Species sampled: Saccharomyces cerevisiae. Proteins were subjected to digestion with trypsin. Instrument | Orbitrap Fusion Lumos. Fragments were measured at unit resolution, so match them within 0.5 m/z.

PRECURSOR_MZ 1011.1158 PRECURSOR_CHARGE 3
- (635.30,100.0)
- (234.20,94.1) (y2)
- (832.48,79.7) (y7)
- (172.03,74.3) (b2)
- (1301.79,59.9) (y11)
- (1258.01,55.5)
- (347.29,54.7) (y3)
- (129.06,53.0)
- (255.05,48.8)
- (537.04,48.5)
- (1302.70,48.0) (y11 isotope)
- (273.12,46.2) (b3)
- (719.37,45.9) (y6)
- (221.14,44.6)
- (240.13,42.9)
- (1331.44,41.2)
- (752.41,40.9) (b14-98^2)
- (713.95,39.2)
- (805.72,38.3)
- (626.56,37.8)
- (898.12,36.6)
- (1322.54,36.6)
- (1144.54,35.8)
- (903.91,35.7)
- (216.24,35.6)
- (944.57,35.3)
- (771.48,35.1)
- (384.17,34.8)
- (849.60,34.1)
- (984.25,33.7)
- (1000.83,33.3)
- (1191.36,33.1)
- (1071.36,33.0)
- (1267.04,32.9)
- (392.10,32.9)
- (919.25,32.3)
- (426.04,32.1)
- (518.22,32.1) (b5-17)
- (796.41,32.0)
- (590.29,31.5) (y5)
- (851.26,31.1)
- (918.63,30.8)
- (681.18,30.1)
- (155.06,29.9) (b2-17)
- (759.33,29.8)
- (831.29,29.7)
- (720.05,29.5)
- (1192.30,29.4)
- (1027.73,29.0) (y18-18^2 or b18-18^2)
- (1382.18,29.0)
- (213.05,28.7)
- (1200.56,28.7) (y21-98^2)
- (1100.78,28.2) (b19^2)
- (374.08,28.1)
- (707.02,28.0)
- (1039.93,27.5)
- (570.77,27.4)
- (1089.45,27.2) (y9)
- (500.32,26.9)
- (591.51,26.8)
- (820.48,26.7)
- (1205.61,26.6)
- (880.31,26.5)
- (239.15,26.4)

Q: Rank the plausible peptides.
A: GNTFDEES(ph)GQAQKEEPDEKIEQDISK, probability 90%; else GNT(ph)FDEESGQAQKEEPDEKIEQDISK, probability 5%

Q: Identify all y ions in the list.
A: y2, y3, y5, y6, y7, y9 and y11.